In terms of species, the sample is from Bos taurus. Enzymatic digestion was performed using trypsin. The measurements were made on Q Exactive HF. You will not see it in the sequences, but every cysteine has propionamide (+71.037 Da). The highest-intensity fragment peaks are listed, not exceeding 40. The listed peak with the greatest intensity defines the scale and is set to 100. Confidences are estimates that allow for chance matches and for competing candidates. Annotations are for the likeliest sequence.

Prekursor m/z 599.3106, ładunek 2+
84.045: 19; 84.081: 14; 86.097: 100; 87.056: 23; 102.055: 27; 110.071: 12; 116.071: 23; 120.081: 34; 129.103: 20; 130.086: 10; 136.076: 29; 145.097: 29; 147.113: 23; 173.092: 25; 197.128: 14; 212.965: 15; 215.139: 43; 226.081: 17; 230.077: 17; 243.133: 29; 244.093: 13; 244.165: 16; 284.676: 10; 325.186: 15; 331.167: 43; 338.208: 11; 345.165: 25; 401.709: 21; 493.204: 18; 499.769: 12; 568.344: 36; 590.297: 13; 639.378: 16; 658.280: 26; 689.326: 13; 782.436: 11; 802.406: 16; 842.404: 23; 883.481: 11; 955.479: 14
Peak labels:
* 84.045 = imm E-H2O
* 84.081 = imm K-NH3
* 86.097 = imm L/I
* 87.056 = imm N
* 102.055 = a1
* 129.103 = y1-H2O
* 130.086 = y1-NH3
* 136.076 = imm Y
* 147.113 = y1
* 215.139 = a2
* 243.133 = b2
* 338.208 = b3-H2O
* 658.280 = y5
* 842.404 = y7
* 955.479 = y8
Rank 1: ELLAIPDNYK plus a sodium ion in place of a proton (+21.982 Da), site not determined
Match confidence: 0.40
Measured neutral mass: 1196.607 Da